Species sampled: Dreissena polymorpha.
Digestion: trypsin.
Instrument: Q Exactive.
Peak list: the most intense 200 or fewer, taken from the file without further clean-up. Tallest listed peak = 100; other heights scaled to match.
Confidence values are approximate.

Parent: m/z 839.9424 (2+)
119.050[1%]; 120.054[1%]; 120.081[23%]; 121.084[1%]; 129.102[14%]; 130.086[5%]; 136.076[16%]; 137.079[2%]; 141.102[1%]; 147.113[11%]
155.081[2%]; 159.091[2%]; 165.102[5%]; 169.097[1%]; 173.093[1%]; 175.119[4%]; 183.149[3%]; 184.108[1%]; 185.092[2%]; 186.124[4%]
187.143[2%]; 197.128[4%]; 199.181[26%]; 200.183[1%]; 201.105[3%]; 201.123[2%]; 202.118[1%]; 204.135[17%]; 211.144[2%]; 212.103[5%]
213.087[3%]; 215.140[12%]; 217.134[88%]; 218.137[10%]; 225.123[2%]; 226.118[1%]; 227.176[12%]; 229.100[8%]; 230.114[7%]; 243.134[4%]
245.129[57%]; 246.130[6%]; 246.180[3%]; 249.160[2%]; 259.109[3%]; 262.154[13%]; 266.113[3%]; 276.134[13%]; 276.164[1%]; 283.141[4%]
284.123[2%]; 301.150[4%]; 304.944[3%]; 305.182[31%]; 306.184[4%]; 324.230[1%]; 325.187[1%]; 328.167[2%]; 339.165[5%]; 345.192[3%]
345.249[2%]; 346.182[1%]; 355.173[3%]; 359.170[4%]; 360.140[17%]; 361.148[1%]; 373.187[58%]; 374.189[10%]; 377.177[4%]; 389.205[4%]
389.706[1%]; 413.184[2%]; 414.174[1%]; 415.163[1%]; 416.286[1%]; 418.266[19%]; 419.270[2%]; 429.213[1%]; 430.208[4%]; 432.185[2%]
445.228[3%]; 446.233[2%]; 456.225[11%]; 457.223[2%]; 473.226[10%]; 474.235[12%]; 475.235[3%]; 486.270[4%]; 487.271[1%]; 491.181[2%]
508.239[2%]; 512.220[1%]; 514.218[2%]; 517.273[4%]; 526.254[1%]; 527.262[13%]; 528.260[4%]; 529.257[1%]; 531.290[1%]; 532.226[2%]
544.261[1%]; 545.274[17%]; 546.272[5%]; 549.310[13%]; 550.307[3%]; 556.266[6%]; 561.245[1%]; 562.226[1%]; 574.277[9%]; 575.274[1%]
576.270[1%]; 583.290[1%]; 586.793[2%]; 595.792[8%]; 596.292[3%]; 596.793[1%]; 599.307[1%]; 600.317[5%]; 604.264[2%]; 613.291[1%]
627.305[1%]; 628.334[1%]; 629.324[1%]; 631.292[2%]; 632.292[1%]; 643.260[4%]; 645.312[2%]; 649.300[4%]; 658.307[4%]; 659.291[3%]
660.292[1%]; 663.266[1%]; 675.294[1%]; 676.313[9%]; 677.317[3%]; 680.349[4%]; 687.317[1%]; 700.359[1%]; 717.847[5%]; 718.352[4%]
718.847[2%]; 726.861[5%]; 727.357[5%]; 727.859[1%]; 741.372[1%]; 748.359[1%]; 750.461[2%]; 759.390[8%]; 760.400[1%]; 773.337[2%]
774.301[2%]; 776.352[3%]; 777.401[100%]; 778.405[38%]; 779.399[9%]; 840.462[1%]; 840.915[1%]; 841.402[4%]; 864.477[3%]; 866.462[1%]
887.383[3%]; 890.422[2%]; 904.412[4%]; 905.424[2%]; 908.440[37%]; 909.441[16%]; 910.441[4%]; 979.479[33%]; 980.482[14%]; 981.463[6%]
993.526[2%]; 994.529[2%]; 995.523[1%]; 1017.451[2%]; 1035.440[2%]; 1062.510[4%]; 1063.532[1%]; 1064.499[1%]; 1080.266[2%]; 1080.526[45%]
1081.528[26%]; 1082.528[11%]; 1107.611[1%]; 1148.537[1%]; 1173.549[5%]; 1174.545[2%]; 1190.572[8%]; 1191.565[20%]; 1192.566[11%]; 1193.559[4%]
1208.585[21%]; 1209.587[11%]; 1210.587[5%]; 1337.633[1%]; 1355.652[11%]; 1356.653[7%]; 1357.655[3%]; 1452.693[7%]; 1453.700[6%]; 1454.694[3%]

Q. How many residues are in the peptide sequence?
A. Residue count: 15.

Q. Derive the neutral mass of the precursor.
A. 1677.870 Da. Working: subtract the proton mass 1.00728 from the m/z, then multiply by 2.

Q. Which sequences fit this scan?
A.
  LLPFQTAMPMMLTGK | 99%

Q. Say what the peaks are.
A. y1 at 147.113, y2 at 204.135, y3 at 305.182, y4 at 418.266, y5 at 549.310, y6 at 680.349, y7 at 777.401, y7^2 at 389.205, y8 at 908.440, y9 at 979.479, y10 at 1080.526, y11 at 1208.585, y12 at 1355.652, y13^2 at 726.861, b2 at 227.176, b3 at 324.230, y1-18 at 129.102, y1-17 at 130.086, y2-18 at 186.124, y7-18 at 759.390, y10-18 at 1062.510, y11-18 at 1190.572, y11-17 at 1191.565, y11-18^2 at 595.792, y12-18 at 1337.633, y13-18^2 at 717.847, a2 at 199.181, int(TA-18) at 155.081, int(TA) at 173.093, int(LP-28) at 183.149, int(LT-28) at 187.143, int(LT-18) at 197.128, int(MP-28) at 201.105, int(QT-28) at 202.118, int(LP) at 211.144, int(QT-18) at 212.103, int(LT) at 215.140, int(PF-28) at 217.134, int(MP) at 229.100, int(QT) at 230.114, int(PF) at 245.129, int(FQ) at 276.134, int(QTA-18) at 283.141, int(QTA) at 301.150, int(MLT-18) at 328.167, int(MLT) at 346.182, int(MPM) at 360.140, int(PFQ) at 373.187, int(PFQT) at 474.235, int(LPFQ) at 486.270, int(MPMM) at 491.181, int(PFQTA) at 545.274, int(PMMLT) at 574.277, int(PMMLTG) at 631.292, int(PFQTAM) at 676.313, immonium F at 120.081, immonium F M+1 at 121.084, a2 M+1 at 200.183, int(PF-28) M+1 at 218.137, int(PF) M+1 at 246.130, y3 M+1 at 306.184, int(PFQ) M+1 at 374.189, y7^2 M+1 at 389.706, y4 M+1 at 419.270, int(PFQT) M+1 at 475.235, int(LPFQ) M+1 at 487.271, int(PFQTA) M+1 at 546.272, y11-18^2 M+1 at 596.292, y11-18^2 M+2 at 596.793, int(PMMLTG) M+1 at 632.292, int(PFQTAM) M+1 at 677.317, y13-18^2 M+1 at 718.352, y13-18^2 M+2 at 718.847, y13^2 M+1 at 727.357, y13^2 M+2 at 727.859, y7-18 M+1 at 760.400, y7 M+1 at 778.405, y8 M+1 at 909.441, y8 M+2 at 910.441, y9 M+1 at 980.482, y10 M+1 at 1081.528, y10 M+2 at 1082.528, y11-17 M+1 at 1192.566, y11-17 M+2 at 1193.559, y11 M+1 at 1209.587, y11 M+2 at 1210.587, y12 M+1 at 1356.653, y12 M+2 at 1357.655
Probable co-eluting peptide: EIETAIKSETSGYLEDGYLAVVK, charge 3, m/z 839.10; its peaks: b2 at 243.134, y2 at 246.180, y3 at 345.249, y4 at 416.286, b4 at 473.226, b5 at 544.261, y9 at 993.526